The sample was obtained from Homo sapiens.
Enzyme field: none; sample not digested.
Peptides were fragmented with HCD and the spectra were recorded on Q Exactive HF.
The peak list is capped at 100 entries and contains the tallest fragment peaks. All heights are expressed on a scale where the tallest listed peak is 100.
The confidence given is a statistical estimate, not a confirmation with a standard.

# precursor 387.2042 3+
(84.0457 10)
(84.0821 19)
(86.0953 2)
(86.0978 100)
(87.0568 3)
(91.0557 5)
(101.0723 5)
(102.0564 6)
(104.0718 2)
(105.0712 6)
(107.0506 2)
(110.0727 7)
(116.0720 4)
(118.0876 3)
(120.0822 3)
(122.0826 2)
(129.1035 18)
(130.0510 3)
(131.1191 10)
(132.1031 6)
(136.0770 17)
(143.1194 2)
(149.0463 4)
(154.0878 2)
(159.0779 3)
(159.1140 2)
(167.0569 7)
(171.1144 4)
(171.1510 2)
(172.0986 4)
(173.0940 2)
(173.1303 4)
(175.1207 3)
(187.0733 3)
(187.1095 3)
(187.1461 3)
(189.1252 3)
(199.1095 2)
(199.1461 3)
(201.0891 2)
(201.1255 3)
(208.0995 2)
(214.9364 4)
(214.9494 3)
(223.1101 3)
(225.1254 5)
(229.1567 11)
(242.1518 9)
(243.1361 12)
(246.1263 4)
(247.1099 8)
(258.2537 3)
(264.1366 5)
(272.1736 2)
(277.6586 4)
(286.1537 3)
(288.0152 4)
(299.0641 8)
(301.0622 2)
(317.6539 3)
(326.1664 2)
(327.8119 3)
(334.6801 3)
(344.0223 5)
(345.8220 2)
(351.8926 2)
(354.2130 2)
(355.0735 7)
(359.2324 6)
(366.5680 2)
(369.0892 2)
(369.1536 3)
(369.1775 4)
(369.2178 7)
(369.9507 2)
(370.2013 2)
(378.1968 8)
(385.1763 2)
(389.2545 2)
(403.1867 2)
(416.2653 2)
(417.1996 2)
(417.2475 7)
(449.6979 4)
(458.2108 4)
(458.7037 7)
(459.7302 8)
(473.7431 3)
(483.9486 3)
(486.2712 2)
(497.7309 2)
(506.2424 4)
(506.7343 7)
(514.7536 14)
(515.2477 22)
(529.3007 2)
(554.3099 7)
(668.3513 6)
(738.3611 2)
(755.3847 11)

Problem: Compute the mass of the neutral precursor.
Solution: (m/z − 1.00728) × 3 = 1158.591 Da.

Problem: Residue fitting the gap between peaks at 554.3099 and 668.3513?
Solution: The spacing of 114.0414 matches asparagine (N), whose residue mass is 114.0429.

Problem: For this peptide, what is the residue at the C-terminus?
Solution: Leucine or isoleucine, symbol L/I.

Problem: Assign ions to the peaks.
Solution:
132.1031: y1 +L
417.2475: y3 +RE
554.3099: y4 +H
277.6586: y4^2
668.3513: y5 +N
334.6801: y5^2
755.3847: y6 +S
378.1968: y6^2
459.7302: y7^2 +Y
242.1518: b2 +IQ
514.7536: b8^2
243.1361: y2-H2O
326.1664: y5-NH3^2
738.3611: y6-NH3
515.2477: y8-NH3^2
225.1254: b2-NH3
506.2424: b8-NH3^2
84.0457: Imm-E-H2O
86.0953: Imm-L/I
87.0568: Imm-N
101.0723: Imm-Q
102.0564: Imm-E
110.0727: Imm-H
136.0770: Imm-Y

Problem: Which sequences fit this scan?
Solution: IQYSNHREL, 99%